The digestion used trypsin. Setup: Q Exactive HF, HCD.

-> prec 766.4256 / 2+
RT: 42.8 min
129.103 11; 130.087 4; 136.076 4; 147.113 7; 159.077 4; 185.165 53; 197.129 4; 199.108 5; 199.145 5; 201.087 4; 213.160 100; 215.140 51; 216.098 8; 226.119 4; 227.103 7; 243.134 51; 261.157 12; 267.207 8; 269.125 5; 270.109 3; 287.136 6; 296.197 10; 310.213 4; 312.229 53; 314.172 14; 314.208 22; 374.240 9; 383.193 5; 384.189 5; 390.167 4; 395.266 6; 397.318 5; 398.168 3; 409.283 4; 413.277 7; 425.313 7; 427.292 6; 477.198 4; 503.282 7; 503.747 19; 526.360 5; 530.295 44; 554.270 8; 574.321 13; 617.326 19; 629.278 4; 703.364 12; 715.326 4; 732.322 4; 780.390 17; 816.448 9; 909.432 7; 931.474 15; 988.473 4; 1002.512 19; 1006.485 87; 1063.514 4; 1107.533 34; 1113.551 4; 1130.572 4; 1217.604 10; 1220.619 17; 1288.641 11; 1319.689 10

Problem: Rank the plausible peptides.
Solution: LVVITPEYSPSAQK
Conf.: 0.99

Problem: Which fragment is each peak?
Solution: 213.160 = b2 | 1006.485 = y9 | 185.165 = a2 | 312.229 = b3 | 215.140 = int(IT) | 530.295 = y5 | 1107.533 = y10 | 314.208 = int(VIT) | 503.747 = y9^2 | 617.326 = y6 | 1220.619 = y11 | 780.390 = y7 | 129.103 = y1-H2O | 296.197 = int(VIT-H2O) | 1319.689 = y12 | 554.270 = y10^2 | 909.432 = y8 | 147.113 = y1 | 425.313 = b4 | 227.103 = int(PE) | 413.277 = int(VVIT) | 287.136 = int(SAQ) | 199.145 = int(VV) | 269.125 = int(SAQ-H2O) | 384.189 = int(PSAQ) | 397.318 = a4 | 526.360 = b5 | 199.108 = int(TP) | 159.077 = int(SA) | 477.198 = int(PEYS) | 390.167 = int(PEY) | 136.076 = imm(Y) | 988.473 = y9-H2O | 197.129 = int(IT-H2O) | 130.087 = y1-NH3